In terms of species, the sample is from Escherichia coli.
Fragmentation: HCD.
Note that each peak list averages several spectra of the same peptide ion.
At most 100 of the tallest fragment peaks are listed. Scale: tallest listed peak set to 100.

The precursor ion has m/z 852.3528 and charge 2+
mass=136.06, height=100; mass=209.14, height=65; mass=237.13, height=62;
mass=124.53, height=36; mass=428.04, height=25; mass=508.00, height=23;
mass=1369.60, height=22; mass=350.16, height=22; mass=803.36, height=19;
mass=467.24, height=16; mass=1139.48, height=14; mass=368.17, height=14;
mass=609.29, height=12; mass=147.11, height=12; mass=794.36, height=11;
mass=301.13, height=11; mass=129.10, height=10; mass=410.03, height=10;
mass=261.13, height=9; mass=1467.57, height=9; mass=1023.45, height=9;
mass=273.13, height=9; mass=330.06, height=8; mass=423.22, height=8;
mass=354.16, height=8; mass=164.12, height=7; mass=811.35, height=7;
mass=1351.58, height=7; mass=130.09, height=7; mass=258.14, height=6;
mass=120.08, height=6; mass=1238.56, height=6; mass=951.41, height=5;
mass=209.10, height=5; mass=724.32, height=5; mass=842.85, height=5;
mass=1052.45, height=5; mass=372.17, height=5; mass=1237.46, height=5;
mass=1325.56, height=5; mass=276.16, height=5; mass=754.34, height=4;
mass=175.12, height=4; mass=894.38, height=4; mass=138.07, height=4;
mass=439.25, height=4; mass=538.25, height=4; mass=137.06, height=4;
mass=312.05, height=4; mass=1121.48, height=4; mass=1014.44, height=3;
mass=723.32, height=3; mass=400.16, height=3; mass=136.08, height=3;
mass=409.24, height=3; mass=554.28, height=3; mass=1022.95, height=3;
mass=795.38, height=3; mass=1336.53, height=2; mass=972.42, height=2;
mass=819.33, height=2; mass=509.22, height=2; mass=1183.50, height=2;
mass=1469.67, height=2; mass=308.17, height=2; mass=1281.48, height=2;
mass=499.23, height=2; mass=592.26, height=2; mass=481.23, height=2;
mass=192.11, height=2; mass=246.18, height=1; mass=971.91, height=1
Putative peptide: HVMVSTGT(ph)SDADFEK
Conf.: moderate
Other possibilities: HVMVST(ph)GTSDADFEK - very low; HVMVSTGTS(ph)DADFEK - very low
Organism: Escherichia coli
Assignments for the leading candidate: 120.08 = Imm-F | 129.10 = y1-H2O | 130.09 = y1-NH3 | 147.11 = y1 | 209.14 = a2 | 237.13 = b2 | 258.14 = y2-H2O | 276.16 = y2 | 350.16 = b3-H2O | 368.17 = b3 | 423.22 = y3 | 439.25 = a4 | 467.24 = b4 | 499.23 = b10-H3PO4++ | 538.25 = y4 | 554.28 = b5 | 592.26 = y5-NH3 | 609.29 = y5 | 724.32 = y6 | 795.38 = b8-H3PO4 | 803.36 = prec-H3PO4++ | 811.35 = y7 | 894.38 = y8-H3PO4 | 951.41 = y9-H3PO4 | 1052.45 = y10-H3PO4 | 1139.48 = y11-H3PO4 | 1183.50 = b12-H3PO4 | 1237.46 = y11 | 1238.56 = y12-H3PO4 | 1281.48 = b12 | 1336.53 = y12 | 1369.60 = y13-H3PO4 | 1467.57 = y13